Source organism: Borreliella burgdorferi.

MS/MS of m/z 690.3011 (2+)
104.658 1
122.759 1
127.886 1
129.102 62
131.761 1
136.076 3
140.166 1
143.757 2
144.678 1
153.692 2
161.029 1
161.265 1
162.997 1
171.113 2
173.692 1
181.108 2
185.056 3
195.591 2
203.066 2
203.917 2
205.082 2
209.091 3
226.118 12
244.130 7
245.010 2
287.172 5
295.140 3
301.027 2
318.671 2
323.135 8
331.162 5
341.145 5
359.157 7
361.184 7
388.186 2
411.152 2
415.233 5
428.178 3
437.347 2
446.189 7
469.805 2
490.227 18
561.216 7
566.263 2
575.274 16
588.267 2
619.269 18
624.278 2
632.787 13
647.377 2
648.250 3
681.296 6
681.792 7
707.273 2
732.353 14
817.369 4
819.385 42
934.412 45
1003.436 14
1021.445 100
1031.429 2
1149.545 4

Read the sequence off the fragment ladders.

A neutral mass of 1378.588 Da follows from the precursor at m/z 690.3011 with charge 2+.

y series, C-terminal end first, starting from the mass of water plus a proton (19.018):
y ion 205.082: +186.064 = a gap that may be W, or A + D, or E + G (this step gives no order)
y ion 361.184: +156.102 = R
y ion 490.227: +129.043 = E
y ion 619.269: +129.042 = E
y ion 732.353: +113.084 = L/I
y ion 819.385: +87.032 = S
y ion 934.412: +115.027 = D
y ion 1021.445: +87.033 = S
y ion 1149.545: +128.100 = K
From the final y ion to the full peptide (MH+): 230.05 = maybe D + D

b fragments, read from the N-terminus, starting with one proton (1.007):
b ion 359.157: +358.150 = residues not identified by this step
b ion 446.189: +87.032 = S
b ion 561.216: +115.027 = D
b ion 648.250: +87.034 = S

Result: (230.05 Da)KSDSLEER(186.064 Da), incomplete where a mass is shown. Mass does not tell L from I, so L stands for either.

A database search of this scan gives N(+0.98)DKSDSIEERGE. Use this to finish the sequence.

N(+0.98)D accounts for the 230.05 gap (calc. 230.054).
GE accounts for the 186.064 gap (calc. 186.064).
Its calculated mass is 1378.585 Da, and the precursor gives 1378.588.

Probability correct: 99%
Peaks accounted for:
203.066 → a2
205.082 → y2
244.130 → DK internal
331.162 → a3
341.145 → b3-H2O
359.157 → b3
361.184 → y3
428.178 → b4-H2O
446.189 → b4
490.227 → y4
561.216 → b5
566.263 → y10-H2O++
575.274 → y10++
588.267 → b10++
619.269 → y5
624.278 → y11-NH3++
632.787 → y11++
648.250 → b6
681.296 → precursor-H2O++
681.792 → precursor-NH3++
732.353 → y6
819.385 → y7
934.412 → y8
1003.436 → y9-H2O
1021.445 → y9
1149.545 → y10